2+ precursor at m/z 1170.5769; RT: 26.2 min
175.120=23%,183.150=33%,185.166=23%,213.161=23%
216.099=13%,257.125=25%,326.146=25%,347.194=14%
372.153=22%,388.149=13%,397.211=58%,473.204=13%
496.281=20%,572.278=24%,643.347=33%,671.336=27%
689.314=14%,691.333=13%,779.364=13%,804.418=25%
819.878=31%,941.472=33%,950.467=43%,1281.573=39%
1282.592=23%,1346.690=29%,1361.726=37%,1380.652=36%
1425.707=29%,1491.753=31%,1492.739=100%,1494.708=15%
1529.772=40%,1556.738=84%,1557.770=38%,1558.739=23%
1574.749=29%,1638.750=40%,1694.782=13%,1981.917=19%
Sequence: LVSDGQALPEM[Oxidation]EIHLQTN[Deamidated]AEK (70%); or LVSDGQALPEM[Oxidation]EIHLQ[Deamidated]TNAEK (15%); or other (15%)
Too few site-determining ions to place the modification firmly.
Neutral mass: 2339.139 Da
Peak identities under the best match:
a2: 185.166
b2: 213.161
internal GQA: 257.125
y3: 347.194
internal DGQA: 372.153
internal SDGQ: 388.149
b4-H2O: 397.211
a7: 643.347
b7: 671.336
y6: 691.333
y7: 804.418
y8: 941.472
y13-CH4SO: 1492.739
y13: 1556.738

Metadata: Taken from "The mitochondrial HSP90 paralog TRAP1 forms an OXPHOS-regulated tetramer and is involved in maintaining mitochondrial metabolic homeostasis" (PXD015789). Sample source (organism): Homo sapiens. Experimental condition: strain: HEK293T; material: mitochondrial lysate pull-down; treatment: bait: TRAP1 wild type. Digestion enzyme: trypsin. The peptide ions were fragmented by HCD; the mass spectrometer was Q Exactive.